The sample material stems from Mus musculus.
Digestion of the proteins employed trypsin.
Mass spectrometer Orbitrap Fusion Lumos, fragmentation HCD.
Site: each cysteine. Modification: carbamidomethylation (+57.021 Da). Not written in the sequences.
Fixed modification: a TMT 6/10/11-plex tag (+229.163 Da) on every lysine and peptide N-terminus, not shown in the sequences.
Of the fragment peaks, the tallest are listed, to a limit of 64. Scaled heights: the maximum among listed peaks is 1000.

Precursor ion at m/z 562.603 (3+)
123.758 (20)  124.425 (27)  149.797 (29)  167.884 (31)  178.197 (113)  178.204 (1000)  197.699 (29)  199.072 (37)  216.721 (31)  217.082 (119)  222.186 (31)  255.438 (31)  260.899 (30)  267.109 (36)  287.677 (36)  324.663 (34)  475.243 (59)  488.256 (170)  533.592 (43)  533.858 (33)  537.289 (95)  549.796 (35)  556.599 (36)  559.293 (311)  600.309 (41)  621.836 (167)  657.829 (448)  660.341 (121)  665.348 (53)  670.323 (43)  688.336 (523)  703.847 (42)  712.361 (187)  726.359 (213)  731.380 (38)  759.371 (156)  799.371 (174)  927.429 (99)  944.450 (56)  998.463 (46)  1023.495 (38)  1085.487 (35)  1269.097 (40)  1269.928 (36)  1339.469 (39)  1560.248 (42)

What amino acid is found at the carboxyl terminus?
Serine, symbol S.

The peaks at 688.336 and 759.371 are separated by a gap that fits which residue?
The gap equals 71.035 and corresponds to alanine (A), which has a residue mass of 71.037.

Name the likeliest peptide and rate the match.
EEAEAQGVRDHES (prob. 99%)

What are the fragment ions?
217.082 y2-H2O+
267.109 HE internal
488.256 b2+
556.599 parent-H2O+++
559.293 b3+
657.829 b10++
660.341 a4+
670.323 b4-H2O+
688.336 b4+
726.359 b11++
731.380 a5+
759.371 b5+
799.371 y7+
927.429 y8+
944.450 b7+
998.463 y9+

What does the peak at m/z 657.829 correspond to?
m/z 657.829: b10++, the first 10 residues (EEAEAQGVRD), charge 2+.

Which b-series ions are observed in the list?
b2, b3, b4, b5, b7, b10 and b11.